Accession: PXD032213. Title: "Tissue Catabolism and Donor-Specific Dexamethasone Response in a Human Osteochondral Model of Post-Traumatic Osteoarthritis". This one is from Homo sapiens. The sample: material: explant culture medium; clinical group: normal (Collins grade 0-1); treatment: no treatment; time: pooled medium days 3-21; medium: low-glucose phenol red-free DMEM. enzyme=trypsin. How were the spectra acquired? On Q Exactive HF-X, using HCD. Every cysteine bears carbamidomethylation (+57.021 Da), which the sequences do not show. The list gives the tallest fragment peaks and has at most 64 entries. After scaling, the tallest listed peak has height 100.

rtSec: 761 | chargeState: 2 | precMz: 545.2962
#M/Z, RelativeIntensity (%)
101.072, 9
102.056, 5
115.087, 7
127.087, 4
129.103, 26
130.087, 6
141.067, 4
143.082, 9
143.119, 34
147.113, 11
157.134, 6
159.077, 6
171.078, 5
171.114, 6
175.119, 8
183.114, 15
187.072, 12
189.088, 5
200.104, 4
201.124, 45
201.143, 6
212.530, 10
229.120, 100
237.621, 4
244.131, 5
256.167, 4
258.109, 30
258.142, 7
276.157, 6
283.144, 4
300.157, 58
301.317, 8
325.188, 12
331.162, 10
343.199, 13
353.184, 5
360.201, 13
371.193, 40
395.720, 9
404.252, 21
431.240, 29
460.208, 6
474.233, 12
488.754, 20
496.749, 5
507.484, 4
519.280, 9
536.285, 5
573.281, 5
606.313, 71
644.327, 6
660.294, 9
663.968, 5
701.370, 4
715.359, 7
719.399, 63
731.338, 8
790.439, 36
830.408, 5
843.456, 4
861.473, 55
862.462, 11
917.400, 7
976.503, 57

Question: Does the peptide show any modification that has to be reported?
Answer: No reportable modification.

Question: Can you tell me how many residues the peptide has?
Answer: Length: 10 residues.

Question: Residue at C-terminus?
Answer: Lysine, written K.

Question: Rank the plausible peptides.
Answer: IDAAISDKEK
ID confidence: secure

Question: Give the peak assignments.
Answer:
y1+ +K	147.11
y2+ +E	276.16
y3+ +K	404.25
y4+ +D	519.28
y5+ +S	606.31
y6+ +I	719.40
y6++	360.20
y7+ +A	790.44
y7++	395.72
y8+ +A	861.47
y8++	431.24
y9+ +D	976.50
y9++	488.75
b2+ +ID	229.12
b3+ +A	300.16
b4+ +A	371.19
y1-H2O+	129.10
y1-NH3+	130.09
y8-H2O+	843.46
b4-H2O+	353.18
a2+	201.12
a4+	343.20
AA-CO internal	115.09
AA internal	143.08
DA-CO internal	159.08
DA internal	187.07
DK internal	244.13
AAI internal	256.17
DAA internal	258.11
SDK internal	331.16
SDKE internal	460.21
immonium E	102.06

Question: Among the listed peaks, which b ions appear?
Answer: b2, b3 and b4.

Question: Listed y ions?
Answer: y1, y2, y3, y4, y5, y6, y7, y8 and y9.

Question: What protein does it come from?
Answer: Stromelysin-1 (MMP3, P08254), residues 388 to 397.

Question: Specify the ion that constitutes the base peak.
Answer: What appears at m/z 229.120 is b2+, namely the first 2 residues (ID), charge 1+.